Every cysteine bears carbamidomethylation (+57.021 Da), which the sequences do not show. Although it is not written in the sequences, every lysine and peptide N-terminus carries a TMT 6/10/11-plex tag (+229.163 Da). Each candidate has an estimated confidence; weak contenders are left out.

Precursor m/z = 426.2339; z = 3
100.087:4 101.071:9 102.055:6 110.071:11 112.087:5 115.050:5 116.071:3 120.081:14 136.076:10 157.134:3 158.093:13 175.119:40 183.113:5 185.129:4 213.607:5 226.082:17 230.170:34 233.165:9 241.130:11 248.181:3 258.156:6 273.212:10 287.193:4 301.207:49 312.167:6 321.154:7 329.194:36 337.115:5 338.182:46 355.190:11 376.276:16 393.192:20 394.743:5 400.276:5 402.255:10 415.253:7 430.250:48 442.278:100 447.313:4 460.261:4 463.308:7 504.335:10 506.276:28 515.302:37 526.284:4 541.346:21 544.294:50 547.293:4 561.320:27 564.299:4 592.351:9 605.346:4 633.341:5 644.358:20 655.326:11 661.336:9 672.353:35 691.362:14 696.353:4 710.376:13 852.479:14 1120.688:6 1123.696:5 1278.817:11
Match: AENQVLAM(+15.99)R
Match confidence: confident
Other candidates: none found
Elemental formula: C50[13C]4H94N15[15N]O17S | Theoretical neutral mass: 1275.6808 Da | Bond coverage: 7 of 8 | Source protein: B-cell receptor-associated protein 31 (BCAP31, P51572) | Protein's organism: Homo sapiens
Labelled peaks: y1 = 175.119, y3 = 393.192, y4 = 506.276, y5 = 605.346, b1 = 301.207, b2 = 430.250, b3 = 544.294, b4 = 672.353, y1-NH3 = 158.093, y2-CH4SO = 258.156, y3-CH4SO = 329.194, y4-CH4SO = 442.278, y5-CH4SO = 541.346, b3-H2O = 526.284, b4-NH3 = 655.326, a1 = 273.212, a2 = 402.255, a4 = 644.358, immonium Q = 101.071, immonium E = 102.055, immonium R-NH3 = 112.087, whole tag = 230.170

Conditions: The sample was sourced from Homo sapiens. Recorded for this sample: material: esophageal biopsy; multiplexed: Barrett's esophagus, paired adjacent normal and non-Barrett's control biopsies. Protease: trypsin. These spectra were measured on Q Exactive HF-X. Where isotope peaks gave a fragment's charge, it was converted to its singly charged m/z.